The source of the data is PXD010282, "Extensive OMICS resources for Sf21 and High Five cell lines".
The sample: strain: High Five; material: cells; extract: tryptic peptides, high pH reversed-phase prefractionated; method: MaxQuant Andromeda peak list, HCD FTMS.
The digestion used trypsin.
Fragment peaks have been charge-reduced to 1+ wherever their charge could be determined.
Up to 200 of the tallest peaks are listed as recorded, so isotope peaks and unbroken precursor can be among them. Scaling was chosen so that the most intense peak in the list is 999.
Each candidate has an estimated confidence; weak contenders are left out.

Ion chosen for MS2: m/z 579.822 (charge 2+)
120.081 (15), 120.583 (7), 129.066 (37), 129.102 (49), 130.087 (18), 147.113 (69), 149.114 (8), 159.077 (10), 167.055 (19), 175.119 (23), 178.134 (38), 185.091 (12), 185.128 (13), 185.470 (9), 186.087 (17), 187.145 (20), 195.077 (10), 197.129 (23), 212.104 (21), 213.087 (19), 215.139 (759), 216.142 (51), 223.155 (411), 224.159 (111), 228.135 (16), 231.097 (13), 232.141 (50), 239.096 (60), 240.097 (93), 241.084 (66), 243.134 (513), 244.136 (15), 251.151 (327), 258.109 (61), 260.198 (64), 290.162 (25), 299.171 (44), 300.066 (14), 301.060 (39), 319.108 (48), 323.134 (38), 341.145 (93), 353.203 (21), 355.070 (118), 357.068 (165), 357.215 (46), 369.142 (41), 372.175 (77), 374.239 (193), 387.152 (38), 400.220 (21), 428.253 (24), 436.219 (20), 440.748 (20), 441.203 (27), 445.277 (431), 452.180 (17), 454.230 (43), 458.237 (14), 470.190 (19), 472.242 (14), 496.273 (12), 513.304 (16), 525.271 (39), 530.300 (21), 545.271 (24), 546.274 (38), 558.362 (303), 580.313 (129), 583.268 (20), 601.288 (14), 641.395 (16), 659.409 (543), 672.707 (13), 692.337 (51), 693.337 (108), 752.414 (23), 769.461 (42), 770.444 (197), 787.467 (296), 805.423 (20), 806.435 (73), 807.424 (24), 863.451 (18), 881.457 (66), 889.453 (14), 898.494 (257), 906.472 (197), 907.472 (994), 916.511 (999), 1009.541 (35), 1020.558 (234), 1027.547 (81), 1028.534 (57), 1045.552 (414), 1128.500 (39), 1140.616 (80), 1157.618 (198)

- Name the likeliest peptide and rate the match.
  LEEQTLANLK 99%

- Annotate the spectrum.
  147.11 is y1; 260.20 is y2; 374.24 is y3; 445.28 is y4; 558.36 is y5; 659.41 is y6; 787.47 is y7; 916.51 is y8; 1045.55 is y9; 243.13 is b2; 372.18 is b3; 601.29 is b5; 129.10 is y1-H2O; 130.09 is y1-NH3; 357.22 is y3-NH3; 428.25 is y4-NH3; 641.40 is y6-H2O; 769.46 is y7-H2O; 770.44 is y7-NH3; 898.49 is y8-H2O; 1027.55 is y9-H2O; 1028.53 is y9-NH3; 583.27 is b5-H2O; 215.14 is a2; 185.13 is int. LA; 186.09 is int. AN; 228.14 is int. NL; 240.10 is int. EQ-H2O; 258.11 is int. EQ; 299.17 is int. LAN; 369.14 is int. EEQ-H2O; 387.15 is int. EEQ; 400.22 is int. TLAN; 472.24 is int. EQTL; 216.14 is a2 isotope; 244.14 is b2 isotope

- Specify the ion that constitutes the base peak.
  What appears at m/z 916.511 is y8, namely the last 8 residues (EQTLANLK), charge 1+.

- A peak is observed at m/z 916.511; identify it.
  That's y8 at m/z 916.511, in other words the last 8 residues (EQTLANLK), charge 1+.

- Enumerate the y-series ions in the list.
  y1, y2, y3, y4, y5, y6, y7, y8 and y9.

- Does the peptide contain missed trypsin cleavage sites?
  Count: 0.